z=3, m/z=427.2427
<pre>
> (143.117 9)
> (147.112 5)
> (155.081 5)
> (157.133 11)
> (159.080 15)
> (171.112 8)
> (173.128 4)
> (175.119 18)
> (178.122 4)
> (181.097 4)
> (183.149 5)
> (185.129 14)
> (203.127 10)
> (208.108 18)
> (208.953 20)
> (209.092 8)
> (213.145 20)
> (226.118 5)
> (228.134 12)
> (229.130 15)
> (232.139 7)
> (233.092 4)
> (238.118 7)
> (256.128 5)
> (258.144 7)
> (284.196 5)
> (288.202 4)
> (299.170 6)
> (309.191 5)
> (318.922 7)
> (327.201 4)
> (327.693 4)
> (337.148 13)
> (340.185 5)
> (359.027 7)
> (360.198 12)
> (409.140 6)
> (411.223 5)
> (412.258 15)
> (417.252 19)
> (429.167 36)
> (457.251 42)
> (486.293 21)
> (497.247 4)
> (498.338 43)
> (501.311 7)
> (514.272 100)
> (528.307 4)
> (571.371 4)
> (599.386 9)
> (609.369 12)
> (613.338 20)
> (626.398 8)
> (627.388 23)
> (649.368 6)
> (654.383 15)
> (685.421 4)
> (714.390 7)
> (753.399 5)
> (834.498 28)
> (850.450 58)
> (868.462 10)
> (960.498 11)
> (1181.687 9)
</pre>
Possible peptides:
1. IAVQPGTVGPQGR [confident, 99%]
Elemental formula: C55H94N18O17; Calculated mass: 1278.7044 Da; Mass error: +1.4 ppm; Share of listed intensity explained: 49%; Organism: Homo sapiens; Measured neutral mass: 1278.706 Da; Order not shown by the fragments: I1-A2, P5-G6
Peak labels:
<pre>
> (143.117 9) [AV-CO internal]
> (147.112 5) [unknown]
> (155.081 5) [PG internal]
> (157.133 11) [a2+]
> (159.080 15) [unknown]
> (171.112 8) [AV internal]
> (173.128 4) [unknown]
> (175.119 18) [y1+]
> (178.122 4) [unknown]
> (181.097 4) [unknown]
> (183.149 5) [unknown]
> (185.129 14) [b2+]
> (203.127 10) [unknown]
> (208.108 18) [unknown]
> (208.953 20) [unknown]
> (209.092 8) [unknown]
> (213.145 20) [unknown]
> (226.118 5) [QP internal]
> (228.134 12) [VQ internal]
> (229.130 15) [y4++]
> (232.139 7) [y2+]
> (233.092 4) [unknown]
> (238.118 7) [PGT-H2O internal]
> (256.128 5) [PGT internal]
> (258.144 7) [GTV internal]
> (284.196 5) [b3+]
> (288.202 4) [unknown]
> (299.170 6) [AVQ internal]
> (309.191 5) [unknown]
> (318.922 7) [unknown]
> (327.201 4) [unknown]
> (327.693 4) [unknown]
> (337.148 13) [unknown]
> (340.185 5) [unknown]
> (359.027 7) [unknown]
> (360.198 12) [y3+]
> (409.140 6) [unknown]
> (411.223 5) [unknown]
> (412.258 15) [b4+]
> (417.252 19) [unknown]
> (429.167 36) [unknown]
> (457.251 42) [y4+]
> (486.293 21) [unknown]
> (497.247 4) [y5-NH3+]
> (498.338 43) [unknown]
> (501.311 7) [unknown]
> (514.272 100) [y5+]
> (528.307 4) [unknown]
> (571.371 4) [unknown]
> (599.386 9) [unknown]
> (609.369 12) [unknown]
> (613.338 20) [y6+]
> (626.398 8) [unknown]
> (627.388 23) [unknown]
> (649.368 6) [b7-H2O+]
> (654.383 15) [unknown]
> (685.421 4) [unknown]
> (714.390 7) [y7+]
> (753.399 5) [y8-H2O+]
> (834.498 28) [unknown]
> (850.450 58) [y9-H2O+]
> (868.462 10) [y9+]
> (960.498 11) [unknown]
> (1181.687 9) [unknown]
</pre>

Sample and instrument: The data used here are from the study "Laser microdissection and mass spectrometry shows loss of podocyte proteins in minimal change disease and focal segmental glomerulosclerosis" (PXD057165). The biological material was derived from Homo sapiens. Observational proteomic study comparing podocyte proteins in laser-microdissected glomeruli from kidney biopsies of adults with minimal change disease and primary focal segmental glomerulosclerosis against membranous nephropathy (proteinuric control) and time-zero kidney transplant biopsies (nonproteinuric control). Each case was processed and analysed separately by label-free LC-MS/MS. Conditions of this sample: material: kidney glomeruli (laser-microdissected, FFPE biopsy); clinical group: membranous nephropathy. Proteins were proteolysed with trypsin. Mass spectrometer used: Q Exactive.